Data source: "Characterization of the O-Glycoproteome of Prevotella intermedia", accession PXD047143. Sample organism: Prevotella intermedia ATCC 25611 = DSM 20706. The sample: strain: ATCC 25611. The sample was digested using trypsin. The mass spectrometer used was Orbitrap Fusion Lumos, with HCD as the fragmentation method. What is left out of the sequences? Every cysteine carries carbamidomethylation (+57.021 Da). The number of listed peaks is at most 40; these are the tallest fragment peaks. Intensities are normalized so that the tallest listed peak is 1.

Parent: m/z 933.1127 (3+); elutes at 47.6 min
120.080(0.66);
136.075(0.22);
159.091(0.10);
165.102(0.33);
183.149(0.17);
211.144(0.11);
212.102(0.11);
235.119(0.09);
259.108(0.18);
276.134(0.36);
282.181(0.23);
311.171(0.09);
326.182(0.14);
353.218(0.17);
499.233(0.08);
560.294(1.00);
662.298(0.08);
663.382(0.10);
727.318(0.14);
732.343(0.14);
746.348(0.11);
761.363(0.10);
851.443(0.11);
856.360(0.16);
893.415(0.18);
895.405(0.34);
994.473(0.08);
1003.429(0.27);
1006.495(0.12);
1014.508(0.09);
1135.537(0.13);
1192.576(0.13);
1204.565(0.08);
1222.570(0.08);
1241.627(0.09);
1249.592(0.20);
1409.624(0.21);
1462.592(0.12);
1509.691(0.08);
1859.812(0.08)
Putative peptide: FQPIAAPNVGMYVCGPTVYGDPHLGH
Confidence: 0.90
Molecular formula: C127H185N33O35S2
Theoretical neutral mass: 2796.3152 Da
Cleavages seen: 10 of 25
Source protein: Cysteine--tRNA ligase (cysS, A0A2D3LIE1)
Location: 17-42
Stretches of unproven order: F1-Q2, P3-V9, G10-V13, P16-T17, G20-D21, P22-H23, L24-H26
Identified fragments: imm F at 120.080 | imm Y at 136.075 | int(PI-CO) at 183.149 | int(PI) at 211.144 | int(PN) at 212.102 | int(PH) at 235.119 | b2-NH3 at 259.108 | b2 at 276.134 | int(PIA) at 282.181 | int(PNV) at 311.171 | y3 at 326.182 | int(PIAA) at 353.218 | int(PNVGM) at 499.233 | y5 at 560.294 | int(PNVGMY) at 662.298 | y7 at 732.343 | y8 at 895.405 | y9 at 994.473 | y11 at 1192.576 | y23-NH3++ at 1204.565 | y12 at 1249.592 | y13 at 1409.624 | y17 at 1859.812